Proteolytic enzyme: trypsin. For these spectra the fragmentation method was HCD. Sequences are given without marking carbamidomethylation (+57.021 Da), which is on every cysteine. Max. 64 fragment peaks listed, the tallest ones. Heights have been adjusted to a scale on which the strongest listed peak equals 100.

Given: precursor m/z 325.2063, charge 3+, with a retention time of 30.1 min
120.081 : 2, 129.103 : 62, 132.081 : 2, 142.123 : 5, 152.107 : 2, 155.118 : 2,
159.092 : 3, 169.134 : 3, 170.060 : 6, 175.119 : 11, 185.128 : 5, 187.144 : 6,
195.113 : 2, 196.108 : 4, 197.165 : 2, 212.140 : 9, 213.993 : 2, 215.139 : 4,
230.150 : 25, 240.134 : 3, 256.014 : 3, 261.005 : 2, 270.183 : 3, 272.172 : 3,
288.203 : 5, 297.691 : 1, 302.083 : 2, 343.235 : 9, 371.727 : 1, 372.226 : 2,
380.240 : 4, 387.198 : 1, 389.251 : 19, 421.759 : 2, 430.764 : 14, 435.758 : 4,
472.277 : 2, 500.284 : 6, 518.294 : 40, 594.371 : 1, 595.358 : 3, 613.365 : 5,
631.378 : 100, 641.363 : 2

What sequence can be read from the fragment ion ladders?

The neutral mass of the precursor (m/z 325.2063, 3+) is 972.597 Da.

y series | from C-terminus | start H2O + H+ (19.018):
y1 175.119: +156.101 = R
y2 288.203: +113.084 = L/I
y3 389.251: +101.048 = T
y4 518.294: +129.043 = E
y5 631.378: +113.084 = L/I
Intact peptide (MH+) less the final y ion: 342.23 = a gap that this step does not resolve

b ladder (N-terminus first), start = proton (1.007):
b2 215.139: +214.132 = possibly L/I + T
b3 343.235: +128.096 = K

Together the steps give [214.132]KLETLR, with each open stretch written as its mass. Each L may be isoleucine.

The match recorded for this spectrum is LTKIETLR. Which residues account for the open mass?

- LT: calculated 214.132, observed 214.132
The peptide's calculated mass is 972.597 Da.

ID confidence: almost certain, 99%
Peak identities: y1 = 175.119 | a2 = 187.144 | internal TK-H2O = 212.140 | b2 = 215.139 | internal TK = 230.150 | y2 = 288.203 | b3 = 343.235 | y6-NH3^2 = 371.727 | y3-NH3 = 372.226 | y6^2 = 380.240 | y3 = 389.251 | y7-H2O^2 = 421.759 | y7^2 = 430.764 | internal TKIE = 472.277 | y4-H2O = 500.284 | y4 = 518.294 | y5-H2O = 613.365 | y5 = 631.378